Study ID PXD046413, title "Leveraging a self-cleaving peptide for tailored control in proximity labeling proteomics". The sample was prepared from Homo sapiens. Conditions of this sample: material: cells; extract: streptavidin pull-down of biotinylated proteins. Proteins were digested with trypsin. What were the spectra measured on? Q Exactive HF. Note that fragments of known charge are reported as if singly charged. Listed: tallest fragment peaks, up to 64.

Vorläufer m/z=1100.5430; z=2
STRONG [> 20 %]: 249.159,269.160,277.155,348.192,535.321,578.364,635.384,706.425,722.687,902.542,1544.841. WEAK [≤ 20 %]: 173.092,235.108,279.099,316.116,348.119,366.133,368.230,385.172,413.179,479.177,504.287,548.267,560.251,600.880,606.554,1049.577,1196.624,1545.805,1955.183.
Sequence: IYAEDPSNNFM(+15.99)PVAGPLVHL
Confidence: 0.90
Modifications: oxidation on M11
Monoisotopic mass: 2199.0670 Da
Mass error: +2.0 ppm
Intensity explained: 70%
Bonds covered: 9 of 19
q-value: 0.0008
Source protein: Methylcrotonoyl-CoA carboxylase subunit alpha, mitochondrial (MCCC1, Q96RQ3)
Protein's organism: Homo sapiens
Precursor neutral mass: 2199.071 Da
Termini: one end was not made by the enzyme
Matched peaks:
235.108: int. YA
249.159: a2
269.160: y2
277.155: b2
316.116: int. AED
348.192: b3
368.230: y3
413.179: int. PSNN
479.177: int. YAED
535.321: int. PVAGPL
578.364: y5
635.384: y6
706.425: y7
902.542: y9
1049.577: y10